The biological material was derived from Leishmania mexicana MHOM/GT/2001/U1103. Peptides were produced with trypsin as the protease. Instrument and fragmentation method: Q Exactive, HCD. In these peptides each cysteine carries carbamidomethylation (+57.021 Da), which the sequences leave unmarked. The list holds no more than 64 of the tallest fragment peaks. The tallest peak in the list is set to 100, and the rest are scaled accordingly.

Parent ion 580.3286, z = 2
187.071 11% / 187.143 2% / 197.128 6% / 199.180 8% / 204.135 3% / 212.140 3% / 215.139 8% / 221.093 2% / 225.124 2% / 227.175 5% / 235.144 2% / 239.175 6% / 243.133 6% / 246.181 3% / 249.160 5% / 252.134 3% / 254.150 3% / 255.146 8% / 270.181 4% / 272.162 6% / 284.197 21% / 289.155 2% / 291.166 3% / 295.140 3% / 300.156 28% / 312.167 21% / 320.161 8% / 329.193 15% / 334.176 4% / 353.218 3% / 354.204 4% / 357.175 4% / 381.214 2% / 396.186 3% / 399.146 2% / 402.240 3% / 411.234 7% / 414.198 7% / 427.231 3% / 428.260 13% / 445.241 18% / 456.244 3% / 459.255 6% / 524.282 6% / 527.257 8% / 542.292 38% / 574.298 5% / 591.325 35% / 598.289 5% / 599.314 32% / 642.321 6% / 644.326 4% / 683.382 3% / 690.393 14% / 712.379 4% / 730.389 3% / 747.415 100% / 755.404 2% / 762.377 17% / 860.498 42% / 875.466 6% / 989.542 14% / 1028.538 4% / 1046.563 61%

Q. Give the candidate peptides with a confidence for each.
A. IGELGVYVGPR
Chance of being right: 99%
Alternatives: none close

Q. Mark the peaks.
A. 187.071 (int(GE)); 215.139 (int(EL-CO)); 225.124 (int(EL-H2O)); 243.133 (int(EL)); 254.150 (int(VGP)); 255.146 (y2-NH3); 270.181 (int(LGV)); 272.162 (a3); 300.156 (b3); 312.167 (y3-NH3); 320.161 (int(GVY)); 329.193 (y3); 357.175 (int(GELG)); 411.234 (y4-NH3); 428.260 (y4); 574.298 (y5-NH3); 591.325 (y5); 690.393 (y6); 730.389 (y7-NH3); 747.415 (y7); 860.498 (y8); 989.542 (y9); 1046.563 (y10)

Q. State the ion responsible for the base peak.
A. The ion y7 accounts for m/z 747.415: the last 7 residues (GVYVGPR), charge 1+.

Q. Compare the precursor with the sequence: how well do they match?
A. theoretical_mz=580.3271; error=+2.5 ppm.

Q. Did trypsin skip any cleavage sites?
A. Missed sites: 0.